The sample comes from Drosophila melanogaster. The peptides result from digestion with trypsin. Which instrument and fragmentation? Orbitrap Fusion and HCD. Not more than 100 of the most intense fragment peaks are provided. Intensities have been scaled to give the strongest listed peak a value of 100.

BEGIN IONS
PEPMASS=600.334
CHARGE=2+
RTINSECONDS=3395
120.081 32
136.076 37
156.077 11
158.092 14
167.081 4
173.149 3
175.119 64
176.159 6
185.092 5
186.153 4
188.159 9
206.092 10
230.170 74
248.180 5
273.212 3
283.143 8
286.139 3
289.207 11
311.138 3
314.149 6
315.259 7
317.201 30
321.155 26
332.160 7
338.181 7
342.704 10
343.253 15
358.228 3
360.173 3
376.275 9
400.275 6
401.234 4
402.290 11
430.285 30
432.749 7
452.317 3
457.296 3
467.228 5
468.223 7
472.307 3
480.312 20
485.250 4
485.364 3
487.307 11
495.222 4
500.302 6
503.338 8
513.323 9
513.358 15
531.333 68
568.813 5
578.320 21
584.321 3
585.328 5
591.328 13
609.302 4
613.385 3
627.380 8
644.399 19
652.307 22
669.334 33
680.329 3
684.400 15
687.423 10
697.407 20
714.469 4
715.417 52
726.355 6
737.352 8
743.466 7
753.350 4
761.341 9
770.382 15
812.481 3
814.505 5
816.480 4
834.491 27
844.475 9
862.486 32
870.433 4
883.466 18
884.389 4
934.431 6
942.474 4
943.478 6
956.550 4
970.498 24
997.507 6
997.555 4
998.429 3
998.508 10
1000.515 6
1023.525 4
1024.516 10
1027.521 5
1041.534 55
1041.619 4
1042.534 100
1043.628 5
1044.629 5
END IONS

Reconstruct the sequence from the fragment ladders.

The 2+ precursor at m/z 600.334 corresponds to a neutral mass of 1198.653 Da.

Stepping through the y ions from the C-terminus, beginning from water plus a proton (19.018):
y1 175.119: +156.101 = R
y2 338.181: +163.062 = Y
y3 485.250: +147.069 = F
y5 669.334: +184.084 = a mass that would fit P + S
y6 770.382: +101.048 = T
y7 883.466: +113.084 = L/I
The gap from the last y ion to the whole peptide (MH+) is 316.19, which corresponds to S with the terminal +229.16

Stepping through the b ions from the N-terminus, beginning from a proton (1.007):
b1 317.201: +316.194 = S with the terminal +229.16
b2 430.285: +113.084 = L/I
b3 531.333: +101.048 = T
b5 715.417: +184.084 = a mass that would fit P + S
b6 862.486: +147.069 = F
Final b -> MH+ less water: 319.16 = a mass that would fit R + Y

These singly charged ions give only part of the sequence: [TMT6plex]-SLT<184.084>FYR. Each L may be isoleucine.

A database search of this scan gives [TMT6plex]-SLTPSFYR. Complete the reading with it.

PS weighs 184.085, for the gap of 184.084.
Calculated mass 1198.655 Da; observed 1198.653 Da.

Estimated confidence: confident
Fragment annotation: 120.081 is imm. F, 136.076 is imm. Y, 158.092 is y1-NH3, 167.081 is internal PS-H2O, 175.119 is y1, 185.092 is internal PS, 230.170 is intact tag, 283.143 is internal FY-CO, 286.139 is internal TPS, 289.207 is a1, 311.138 is internal FY, 314.149 is internal PSF-H2O, 317.201 is b1, 321.155 is y2-NH3, 332.160 is internal PSF, 338.181 is y2, 402.290 is a2, 430.285 is b2, 468.223 is y3-NH3, 485.250 is y3, 495.222 is internal PSFY, 503.338 is a3, 513.323 is b3-H2O, 531.333 is b3, 591.328 is precursor-H2O++, 652.307 is y5-NH3, 669.334 is y5, 687.423 is a5, 697.407 is b5-H2O, 715.417 is b5, 753.350 is y6-NH3, 770.382 is y6, 834.491 is a6, 844.475 is b6-H2O, 862.486 is b6, 883.466 is y7